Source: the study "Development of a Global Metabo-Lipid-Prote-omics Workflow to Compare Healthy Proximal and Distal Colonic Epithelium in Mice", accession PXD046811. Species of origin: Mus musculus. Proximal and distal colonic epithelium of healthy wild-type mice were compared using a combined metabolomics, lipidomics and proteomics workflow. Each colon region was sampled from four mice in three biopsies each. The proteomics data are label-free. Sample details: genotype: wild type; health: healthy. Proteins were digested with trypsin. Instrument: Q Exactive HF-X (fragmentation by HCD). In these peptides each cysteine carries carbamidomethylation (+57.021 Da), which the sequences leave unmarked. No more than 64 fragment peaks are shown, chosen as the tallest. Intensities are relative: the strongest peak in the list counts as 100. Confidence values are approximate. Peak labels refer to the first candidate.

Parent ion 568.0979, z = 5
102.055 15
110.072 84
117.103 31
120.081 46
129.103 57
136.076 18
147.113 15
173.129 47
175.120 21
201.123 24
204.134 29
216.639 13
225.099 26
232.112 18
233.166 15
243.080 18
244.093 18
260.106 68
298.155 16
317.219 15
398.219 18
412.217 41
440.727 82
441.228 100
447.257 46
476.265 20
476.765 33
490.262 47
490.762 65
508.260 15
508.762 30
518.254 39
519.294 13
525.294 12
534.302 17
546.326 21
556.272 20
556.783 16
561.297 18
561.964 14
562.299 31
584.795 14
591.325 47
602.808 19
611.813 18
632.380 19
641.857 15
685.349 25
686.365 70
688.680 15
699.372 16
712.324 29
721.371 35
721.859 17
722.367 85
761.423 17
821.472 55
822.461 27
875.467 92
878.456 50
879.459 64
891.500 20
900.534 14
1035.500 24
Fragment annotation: 147.113: y1 | 225.099: b2 | 561.297: b10 2+ | 611.813: b11 2+ | 685.349: b12 2+ | 688.680: b19 3+ | 129.103: y1-H2O | 562.299: b5-H2O | 602.808: b11-H2O 2+ | 102.055: imm E | 110.072: imm H | 120.081: imm F | 136.076: imm Y
Shortlist:
1) SHIEIIHGYATFADGPRPTVEVNGKK | toss-up
Likely co-fragmented peptide: VCNELAMLGK [z=2] - 204.134: y2 | 260.106: b2 | 317.219: y3 | 519.294: y5 | 632.380: y6 | 761.423: y7 | 875.467: y8 | 1035.500: y9